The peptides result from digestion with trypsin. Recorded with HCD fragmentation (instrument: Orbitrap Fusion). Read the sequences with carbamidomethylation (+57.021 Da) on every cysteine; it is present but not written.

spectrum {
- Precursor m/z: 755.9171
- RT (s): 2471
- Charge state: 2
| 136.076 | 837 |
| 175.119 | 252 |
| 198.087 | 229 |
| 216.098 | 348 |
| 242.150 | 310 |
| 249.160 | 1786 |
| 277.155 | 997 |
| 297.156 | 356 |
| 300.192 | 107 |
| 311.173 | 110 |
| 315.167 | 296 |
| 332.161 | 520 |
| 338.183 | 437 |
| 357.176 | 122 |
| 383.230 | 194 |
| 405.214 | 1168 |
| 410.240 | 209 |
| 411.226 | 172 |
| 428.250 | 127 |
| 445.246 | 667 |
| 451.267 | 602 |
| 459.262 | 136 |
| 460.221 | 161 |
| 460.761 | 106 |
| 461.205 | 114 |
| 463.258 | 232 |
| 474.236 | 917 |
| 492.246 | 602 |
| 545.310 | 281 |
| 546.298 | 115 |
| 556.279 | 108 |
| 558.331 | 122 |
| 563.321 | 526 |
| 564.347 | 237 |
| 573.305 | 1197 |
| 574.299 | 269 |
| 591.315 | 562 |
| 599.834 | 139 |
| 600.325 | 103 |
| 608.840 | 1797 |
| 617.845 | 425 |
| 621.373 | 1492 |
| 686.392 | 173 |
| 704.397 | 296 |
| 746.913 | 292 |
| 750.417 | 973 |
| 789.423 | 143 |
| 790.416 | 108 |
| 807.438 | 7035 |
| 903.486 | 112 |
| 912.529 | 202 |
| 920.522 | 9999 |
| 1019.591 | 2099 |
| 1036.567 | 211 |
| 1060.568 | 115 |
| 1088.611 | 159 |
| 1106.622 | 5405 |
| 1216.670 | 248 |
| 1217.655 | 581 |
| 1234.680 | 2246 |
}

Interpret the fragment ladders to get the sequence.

The precursor appears at m/z 755.9171 with charge 2+; its neutral mass is 1509.820 Da.

From the C-terminus, the y series, with water plus one proton (19.018) as its origin:
y1 175.119: +156.101 = R
y2 338.183: +163.064 = Y
y3 451.267: +113.084 = L/I
y4 564.347: +113.080 = L/I
y5 621.373: +57.026 = G
y6 750.417: +129.044 = E
y7 807.438: +57.021 = G
y8 920.522: +113.084 = L/I
y9 1019.591: +99.069 = V
y10 1106.622: +87.031 = S
y11 1234.680: +128.058 = Q
From the last y ion up to MH+: 276.15 = a gap that fits L/I + Y (order open)

b ladder from the N-terminus, baseline proton = 1.007:
b2 277.155: +276.148 = a gap that fits L/I + Y (order open)
b3 405.214: +128.059 = Q
b4 492.246: +87.032 = S
b5 591.315: +99.069 = V
b6 704.397: +113.082 = L/I
b? 1060.568: +356.171 = residues not identified by this step
Spacing between the final b ion and MH+ minus water: 432.25 = residues not identified by this step

Together the steps give [276.148 Da]QSVLGEGLLYR, with each open stretch written as its mass. Each L may be isoleucine.

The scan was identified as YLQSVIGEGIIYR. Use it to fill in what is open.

YL weighs 276.147, for the gap of 276.148.
Calculated mass 1509.819 Da; observed 1509.820 Da.

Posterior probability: 0.99
Interpreted peaks: 136.076 (immonium Y), 175.119 (y1), 198.087 (int QS-H2O), 216.098 (int QS), 242.150 (int LQ), 249.160 (a2), 277.155 (b2), 297.156 (int QSV-H2O), 300.192 (int SVI), 315.167 (int QSV), 338.183 (y2), 357.176 (int IGEG), 405.214 (b3), 428.250 (int LQSV), 451.267 (y3), 460.761 (y8++), 474.236 (b4-H2O), 492.246 (b4), 563.321 (a5), 564.347 (y4), 573.305 (b5-H2O), 591.315 (b5), 608.840 (y11-H2O++), 617.845 (y11++), 621.373 (y5), 686.392 (b6-H2O), 704.397 (b6), 746.913 (prec-H2O++), 750.417 (y6), 789.423 (y7-H2O), 790.416 (y7-NH3), 807.438 (y7), 920.522 (y8), 1019.591 (y9), 1060.568 (b10), 1088.611 (y10-H2O), 1106.622 (y10), 1216.670 (y11-H2O), 1217.655 (y11-NH3), 1234.680 (y11)